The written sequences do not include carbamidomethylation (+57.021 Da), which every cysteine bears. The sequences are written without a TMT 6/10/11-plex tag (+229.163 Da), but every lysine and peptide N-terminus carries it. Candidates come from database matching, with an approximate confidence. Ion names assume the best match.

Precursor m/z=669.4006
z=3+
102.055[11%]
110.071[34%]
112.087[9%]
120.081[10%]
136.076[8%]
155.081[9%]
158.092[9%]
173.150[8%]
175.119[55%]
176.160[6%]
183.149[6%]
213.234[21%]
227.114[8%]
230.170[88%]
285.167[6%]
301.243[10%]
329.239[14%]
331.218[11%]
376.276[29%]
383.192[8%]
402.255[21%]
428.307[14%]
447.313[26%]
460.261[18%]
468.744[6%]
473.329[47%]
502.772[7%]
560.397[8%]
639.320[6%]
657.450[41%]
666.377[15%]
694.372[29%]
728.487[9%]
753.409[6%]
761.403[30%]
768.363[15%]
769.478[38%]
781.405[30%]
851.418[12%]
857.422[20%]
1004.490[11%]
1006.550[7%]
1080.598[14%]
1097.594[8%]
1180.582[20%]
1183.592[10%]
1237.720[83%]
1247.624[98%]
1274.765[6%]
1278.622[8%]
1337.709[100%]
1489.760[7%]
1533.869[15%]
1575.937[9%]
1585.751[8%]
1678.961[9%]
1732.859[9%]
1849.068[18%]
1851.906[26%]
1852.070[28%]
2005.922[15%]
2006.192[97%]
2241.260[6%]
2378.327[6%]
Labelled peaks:
376.28 → y1 +K
473.33 → y2 +P
769.48 → y5 +PAQ
329.24 → b1 +V
428.31 → b2 +V
1237.72 → b7
1533.87 → b10 +PAQ
301.24 → a1
2006.19 → prec
136.08 → immonium Y
230.17 → intact tag
Top candidate: VVYSSKDPAQPK - probable, 90%
Elemental formula: C83[13C]12H155N18[15N]3O25
Monoisotopic mass: 2005.1817 Da
Matched intensity: 32%
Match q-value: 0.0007
Source protein: Multidrug resistance-associated protein 1 (ABCC1, P33527)
Residues: 275-286
Taxon: Homo sapiens
Measured neutral mass: 2005.180 Da
Order not fixed by the main ion series: Y3-D7, P8-Q10

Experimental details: The origin of the sample is Homo sapiens. Sample conditions: material: esophageal biopsy; multiplexed: Barrett's esophagus, paired adjacent normal and non-Barrett's control biopsies. The peptides result from digestion with trypsin. MS/MS acquired on Q Exactive HF-X. Multiply charged fragments may be listed at their singly charged m/z, since the data were charge-deconvoluted.